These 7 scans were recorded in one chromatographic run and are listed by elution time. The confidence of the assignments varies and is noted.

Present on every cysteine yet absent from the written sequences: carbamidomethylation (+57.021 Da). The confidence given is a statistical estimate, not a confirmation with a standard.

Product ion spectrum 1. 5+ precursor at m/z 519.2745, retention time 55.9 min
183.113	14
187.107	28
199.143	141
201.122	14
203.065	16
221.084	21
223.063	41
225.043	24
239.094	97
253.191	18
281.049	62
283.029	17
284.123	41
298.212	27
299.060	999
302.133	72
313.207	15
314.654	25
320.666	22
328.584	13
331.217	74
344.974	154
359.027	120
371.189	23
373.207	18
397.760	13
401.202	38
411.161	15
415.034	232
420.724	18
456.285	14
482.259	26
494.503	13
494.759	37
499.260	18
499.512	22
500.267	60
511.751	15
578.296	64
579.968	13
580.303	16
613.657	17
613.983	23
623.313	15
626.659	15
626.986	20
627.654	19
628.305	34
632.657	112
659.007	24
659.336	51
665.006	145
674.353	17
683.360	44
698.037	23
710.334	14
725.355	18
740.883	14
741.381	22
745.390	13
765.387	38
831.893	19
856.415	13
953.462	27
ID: VVVSDVPGTTRDPIDSLVTHGDRR at M+1
Confidence: high
Mods: none | Formula: C109H183N35O38 | Theoretical neutral mass: 2590.3463 Da | Bond coverage: 15 of 23 | Neutral mass: 2591.336 Da (M+1 peak)
Assignments: 199.143 -> b2, 284.123 -> int. VSD-H2O, 298.212 -> b3, 302.133 -> int. VSD, 313.207 -> y2-H2O, 320.666 -> y5 2+, 331.217 -> y2, 371.189 -> y6 2+, 401.202 -> int. VVSD, 411.161 -> int. THGD, 420.724 -> y7 2+, 482.259 -> b5-H2O, 499.260 -> y23 5+, 500.267 -> b5, 578.296 -> y10 2+, 579.968 -> y15 3+, 580.303 -> y15 3+ iso1, 613.657 -> y16 3+, 628.305 -> int. PGTTRD, 632.657 -> y17 3+, 665.006 -> y18 3+, 674.353 -> y12-H2O 2+, 683.360 -> y12 2+, 698.037 -> y19 3+, 740.883 -> y13 2+, 741.381 -> y6, 765.387 -> y21 3+

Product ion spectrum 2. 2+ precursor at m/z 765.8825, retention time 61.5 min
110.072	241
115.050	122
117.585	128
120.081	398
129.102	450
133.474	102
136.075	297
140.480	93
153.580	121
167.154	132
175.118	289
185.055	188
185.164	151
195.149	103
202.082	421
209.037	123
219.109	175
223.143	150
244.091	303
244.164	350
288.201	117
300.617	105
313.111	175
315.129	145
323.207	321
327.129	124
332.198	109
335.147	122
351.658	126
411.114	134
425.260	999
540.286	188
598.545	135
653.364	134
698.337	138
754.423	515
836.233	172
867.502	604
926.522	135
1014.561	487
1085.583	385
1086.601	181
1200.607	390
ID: SNQDAFLTLDHLR at M+1
Confidence: fairly high
Other possibilities: SNQ[+0.9840]DAFLTLDHLR (very low)
A deamidated peptide is hard to tell from a heavier isotope of the unmodified one.
Mods: none | Formula: C66H104N20O22 | Theoretical neutral mass: 1528.7634 Da | Bond coverage: 9 of 12 | Neutral mass: 1529.750 Da (M+1 peak)
Assignments for the leading candidate: 110.072 -> imm. H, 120.081 -> imm. F, 175.118 -> y1, 185.055 -> b2-NH3, 202.082 -> b2, 244.091 -> int. QD, 288.201 -> y2, 313.111 -> b3-NH3, 315.129 -> int. QDA, 425.260 -> y3, 540.286 -> y4, 653.364 -> y5, 754.423 -> y6, 867.502 -> y7, 1014.561 -> y8

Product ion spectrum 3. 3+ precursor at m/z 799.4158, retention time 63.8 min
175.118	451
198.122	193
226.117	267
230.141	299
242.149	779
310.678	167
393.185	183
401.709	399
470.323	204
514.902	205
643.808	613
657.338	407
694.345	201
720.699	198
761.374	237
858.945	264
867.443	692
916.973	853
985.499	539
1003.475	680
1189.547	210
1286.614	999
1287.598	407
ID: ISPQHVETNIVIFDVEDQRR at M+1
Confidence: fairly high
Mods: none | Formula: C104H167N31O34 | Theoretical neutral mass: 2394.2292 Da | Bond coverage: 6 of 19 | Neutral mass: 2395.226 Da (M+1 peak)
Assignments: 175.118 -> y1, 230.141 -> y3 2+, 401.709 -> y6 2+, 867.443 -> y14 2+, 916.973 -> y15 2+, 985.499 -> y16 2+

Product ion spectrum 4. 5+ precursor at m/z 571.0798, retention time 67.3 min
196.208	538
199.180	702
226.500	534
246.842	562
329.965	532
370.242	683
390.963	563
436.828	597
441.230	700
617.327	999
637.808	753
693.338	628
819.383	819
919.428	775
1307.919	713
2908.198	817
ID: M[+15.9949]KELVPADLEAYAETHSMSESAIRR at M+1
Confidence: low
Neutral mass: 2850.363 Da (M+1 peak)
Assignments: 617.327 -> b5, 637.808 -> y11 2+, 693.338 -> y12-H2O 2+, 819.383 -> y14 2+, 919.428 -> y16 2+

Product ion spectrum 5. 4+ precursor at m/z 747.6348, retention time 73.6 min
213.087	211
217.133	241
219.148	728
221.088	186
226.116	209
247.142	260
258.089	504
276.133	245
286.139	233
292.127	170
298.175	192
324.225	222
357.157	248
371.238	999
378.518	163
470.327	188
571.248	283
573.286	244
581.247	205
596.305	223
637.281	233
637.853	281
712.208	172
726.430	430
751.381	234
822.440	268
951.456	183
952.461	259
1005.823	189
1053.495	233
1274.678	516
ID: VFQPCVVDKPEDPVTPIIEAHAGDPVR at M+2
Confidence: low
Neutral mass: 2986.510 Da (M+2 peak)
Assignments: 219.148 -> a2, 247.142 -> b2, 298.175 -> int. PVT, 324.225 -> int. PII, 357.157 -> int. PCV, 371.238 -> y3, 571.248 -> int. PCVVD, 751.381 -> y7, 951.456 -> y9, 952.461 -> y9 iso1, 1274.678 -> y12

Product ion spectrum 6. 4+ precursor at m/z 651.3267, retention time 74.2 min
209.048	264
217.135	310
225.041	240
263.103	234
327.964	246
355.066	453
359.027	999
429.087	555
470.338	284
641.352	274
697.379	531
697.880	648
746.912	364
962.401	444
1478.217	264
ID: MRPEAFDDFVGQDEIVGPGRPLR at M+1
Confidence: low
Neutral mass: 2601.278 Da (M+1 peak)
Assignments: 697.379 -> y13 2+, 697.880 -> y13 2+ iso1, 746.912 -> y14 2+, 962.401 -> b8

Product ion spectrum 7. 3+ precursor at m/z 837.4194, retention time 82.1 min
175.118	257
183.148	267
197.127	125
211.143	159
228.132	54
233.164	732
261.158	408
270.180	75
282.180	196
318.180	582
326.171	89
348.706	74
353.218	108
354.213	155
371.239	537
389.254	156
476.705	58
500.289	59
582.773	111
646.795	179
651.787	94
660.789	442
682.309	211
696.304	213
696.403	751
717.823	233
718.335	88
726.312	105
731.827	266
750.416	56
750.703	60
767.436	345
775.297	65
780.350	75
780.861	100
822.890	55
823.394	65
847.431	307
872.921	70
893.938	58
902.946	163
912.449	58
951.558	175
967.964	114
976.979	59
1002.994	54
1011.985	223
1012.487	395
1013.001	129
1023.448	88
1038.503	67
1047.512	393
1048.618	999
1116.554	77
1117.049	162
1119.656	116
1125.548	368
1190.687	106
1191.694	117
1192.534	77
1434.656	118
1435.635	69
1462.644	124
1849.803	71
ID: FLGVAAEEPAPAEAAPLAAPVEPVR with a calcium ion in place of two protons (+37.947 Da) (unlocalised)
Confidence: fairly high
Neutral mass: 2509.236 Da
Assignments: 175.118 -> y1, 183.148 -> int. PL-CO, 197.127 -> int. PV, 211.143 -> int. PL, 228.132 -> int. GVA, 233.164 -> a2, 261.158 -> b2, 270.180 -> int. LGV, 282.180 -> int. APL, 318.180 -> b3, 326.171 -> int. PVE, 348.706 -> y6 2+, 353.218 -> int. AAPL, 354.213 -> y3-NH3, 371.239 -> y3, 500.289 -> y4, 696.403 -> y6, 726.312 -> b7, 750.416 -> y7-NH3, 750.703 -> y23 3+, 767.436 -> y7, 951.558 -> y9, 967.964 -> y19-NH3 2+, 1002.994 -> y20-H2O 2+, 1011.985 -> y20 2+, 1012.487 -> y20 2+ iso1, 1023.448 -> b10, 1038.503 -> y21-H2O 2+, 1047.512 -> y21 2+, 1048.618 -> y10, 1116.554 -> y23-H2O 2+, 1117.049 -> y23-NH3 2+, 1119.656 -> y11, 1125.548 -> y23 2+, 1190.687 -> y12, 1191.694 -> y12 iso1, 1434.656 -> a15, 1462.644 -> b15

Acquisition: organism=Nitrospira moscoviensis. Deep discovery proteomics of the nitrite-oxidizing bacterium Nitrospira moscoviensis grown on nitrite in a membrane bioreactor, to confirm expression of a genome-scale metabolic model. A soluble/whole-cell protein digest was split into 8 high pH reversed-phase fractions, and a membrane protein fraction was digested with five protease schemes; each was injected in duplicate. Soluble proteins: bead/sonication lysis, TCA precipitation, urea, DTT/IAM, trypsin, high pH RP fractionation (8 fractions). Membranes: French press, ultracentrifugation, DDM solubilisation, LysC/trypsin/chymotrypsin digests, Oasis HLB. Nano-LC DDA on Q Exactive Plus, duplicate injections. Conditions of this sample: run type: fraction series; strain: M-1; genome: NZ_CP011801.1; material: cells; medium: NOB mineral salts medium with nitrite; setting: membrane bioreactor, steady state; extract: soluble protein fraction, high pH reversed-phase fractionated; fraction: high pH fraction 5. Protease for the digest: trypsin.